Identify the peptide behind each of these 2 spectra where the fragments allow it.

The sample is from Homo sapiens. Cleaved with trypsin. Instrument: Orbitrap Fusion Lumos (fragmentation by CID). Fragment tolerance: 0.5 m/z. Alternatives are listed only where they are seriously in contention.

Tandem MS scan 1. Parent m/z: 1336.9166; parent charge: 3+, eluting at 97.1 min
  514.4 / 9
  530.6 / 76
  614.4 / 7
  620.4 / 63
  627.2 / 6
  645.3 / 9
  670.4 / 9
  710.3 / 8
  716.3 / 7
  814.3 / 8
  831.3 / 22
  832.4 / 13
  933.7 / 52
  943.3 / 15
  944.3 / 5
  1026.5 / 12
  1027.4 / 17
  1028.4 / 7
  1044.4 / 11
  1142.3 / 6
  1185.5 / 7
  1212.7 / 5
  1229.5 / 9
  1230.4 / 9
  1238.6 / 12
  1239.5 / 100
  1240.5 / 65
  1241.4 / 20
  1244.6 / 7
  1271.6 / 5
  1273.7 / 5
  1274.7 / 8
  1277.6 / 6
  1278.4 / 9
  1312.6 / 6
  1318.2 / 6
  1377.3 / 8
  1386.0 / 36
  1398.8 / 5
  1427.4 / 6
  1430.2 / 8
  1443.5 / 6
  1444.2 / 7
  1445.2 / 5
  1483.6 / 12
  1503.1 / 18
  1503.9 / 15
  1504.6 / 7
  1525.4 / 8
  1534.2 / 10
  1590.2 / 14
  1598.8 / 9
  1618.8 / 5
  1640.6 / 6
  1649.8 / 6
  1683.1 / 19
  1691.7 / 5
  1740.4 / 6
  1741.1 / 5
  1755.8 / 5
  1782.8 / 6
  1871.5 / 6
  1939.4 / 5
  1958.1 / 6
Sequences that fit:
* (tmt)-TDPASLETGQDS(ph)EDDSGEPEDWVPDPVDADPGK(tmt) (60%)
* (tmt)-TDPASLETGQDSEDDS(ph)GEPEDWVPDPVDADPGK(tmt) (30%)
The site of the modification is ambiguous.
Fragment assignments for the leading candidate:
  514.4 y8(2+)
  530.6 y3
  614.4 b4
  620.4 y10(2+)
  627.2 y4-H2O
  645.3 y4
  716.3 y5
  831.3 y6
  832.4 y6 isotope
  933.7 y15(2+)
  943.3 b7
  944.3 b7 isotope
  1026.5 y17(2+) or b8-H2O
  1027.4 y8
  1028.4 y8 isotope
  1044.4 b8
  1142.3 y9
  1229.5 b10
  1239.5 y10
  1240.5 y10 isotope
  1386.0 b23(2+)
  1483.6 a12 or y25(2+)
  1640.6 b13
  1683.1 b29(2+)
  1755.8 b14

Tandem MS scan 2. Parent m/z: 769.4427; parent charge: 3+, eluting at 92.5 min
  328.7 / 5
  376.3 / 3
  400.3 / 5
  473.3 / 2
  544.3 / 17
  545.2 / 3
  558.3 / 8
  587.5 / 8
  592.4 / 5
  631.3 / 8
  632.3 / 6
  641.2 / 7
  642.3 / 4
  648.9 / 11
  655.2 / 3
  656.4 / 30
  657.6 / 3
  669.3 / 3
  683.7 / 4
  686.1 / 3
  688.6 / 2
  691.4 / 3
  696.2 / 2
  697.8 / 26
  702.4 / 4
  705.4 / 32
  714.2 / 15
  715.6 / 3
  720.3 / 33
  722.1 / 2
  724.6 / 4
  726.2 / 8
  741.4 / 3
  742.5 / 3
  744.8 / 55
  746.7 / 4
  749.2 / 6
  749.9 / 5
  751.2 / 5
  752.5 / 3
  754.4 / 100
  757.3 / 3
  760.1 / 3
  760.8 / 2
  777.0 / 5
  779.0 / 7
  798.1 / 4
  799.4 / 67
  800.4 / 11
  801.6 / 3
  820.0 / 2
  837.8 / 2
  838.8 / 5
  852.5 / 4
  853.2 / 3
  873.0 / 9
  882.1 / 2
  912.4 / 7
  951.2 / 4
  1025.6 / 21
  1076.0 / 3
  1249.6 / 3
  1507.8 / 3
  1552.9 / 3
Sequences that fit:
* (tmt)-K(tmt)S(ph)PPTTMLLPASPAK(tmt) (70%)
* (tmt)-K(tmt)SPPTT(ph)MLLPASPAK(tmt) (15%)
* (tmt)-K(tmt)SPPT(ph)TMLLPASPAK(tmt) (10%)
The site of the modification is ambiguous.
Fragment assignments for the leading candidate:
  328.7 b2-H3PO4(2+)
  376.3 y1
  400.3 y6(2+)
  544.3 y3
  545.2 y3 isotope
  587.5 b1
  592.4 b7-H3PO4(2+)
  631.3 y4
  641.2 b7(2+)
  648.9 b8-H3PO4(2+)
  656.4 b2-H3PO4
  697.8 b8(2+)
  702.4 y5
  705.4 b9-H3PO4(2+)
  754.4 b2 or b9(2+)
  777.0 y13(2+)
  799.4 y6
  800.4 y6 isotope
  873.0 b12-H2O(2+)
  912.4 y7
  1025.6 y8
  1507.8 b9
  1552.9 y13